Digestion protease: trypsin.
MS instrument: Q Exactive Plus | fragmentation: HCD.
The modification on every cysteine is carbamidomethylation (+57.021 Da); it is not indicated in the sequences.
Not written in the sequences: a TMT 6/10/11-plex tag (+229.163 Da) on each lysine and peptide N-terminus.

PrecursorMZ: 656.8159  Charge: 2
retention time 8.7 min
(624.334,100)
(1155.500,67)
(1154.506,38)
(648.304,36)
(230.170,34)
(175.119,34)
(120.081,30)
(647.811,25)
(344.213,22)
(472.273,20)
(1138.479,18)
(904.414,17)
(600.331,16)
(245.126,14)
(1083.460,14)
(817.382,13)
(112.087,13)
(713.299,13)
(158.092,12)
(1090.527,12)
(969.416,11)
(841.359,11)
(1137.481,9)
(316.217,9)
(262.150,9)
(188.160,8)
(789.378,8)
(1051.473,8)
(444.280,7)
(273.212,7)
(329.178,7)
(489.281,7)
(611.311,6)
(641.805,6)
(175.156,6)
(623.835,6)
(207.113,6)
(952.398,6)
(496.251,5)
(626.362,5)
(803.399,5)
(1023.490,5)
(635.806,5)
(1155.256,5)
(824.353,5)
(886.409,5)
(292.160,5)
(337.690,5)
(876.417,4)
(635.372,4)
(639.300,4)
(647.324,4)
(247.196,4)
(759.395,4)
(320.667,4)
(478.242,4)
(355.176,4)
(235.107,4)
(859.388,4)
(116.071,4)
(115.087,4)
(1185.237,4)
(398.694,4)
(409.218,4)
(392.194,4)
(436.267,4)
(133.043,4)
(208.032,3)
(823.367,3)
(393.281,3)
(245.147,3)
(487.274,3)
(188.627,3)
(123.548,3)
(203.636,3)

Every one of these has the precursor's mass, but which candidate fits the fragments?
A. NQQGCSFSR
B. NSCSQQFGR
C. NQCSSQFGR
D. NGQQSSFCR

A. The matched b and y ions number 13 for A, 3 for B, 5 for C and 3 for D.

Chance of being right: 99%
Peak identities: 175.119 [y1] | 262.150 [y2] | 409.218 [y3] | 496.251 [y4] | 713.299 [y6] | 841.359 [y7] | 969.416 [y8] | 344.213 [b1] | 472.273 [b2] | 600.331 [b3] | 817.382 [b5] | 904.414 [b6] | 1051.473 [b7] | 158.092 [y1-17] | 245.126 [y2-17] | 392.194 [y3-17] | 478.242 [y4-18] | 952.398 [y8-17] | 886.409 [b6-18] | 316.217 [a1] | 444.280 [a2] | 876.417 [a6] | 1023.490 [a7] | 647.811 [precursor-18(2+)] | 648.304 [precursor-17(2+)] | 207.113 [internal SF-28] | 235.107 [internal SF] | 112.087 [imm R-17] | 120.081 [imm F] | 133.043 [imm C(cam)] | 230.170 [cleaved tag]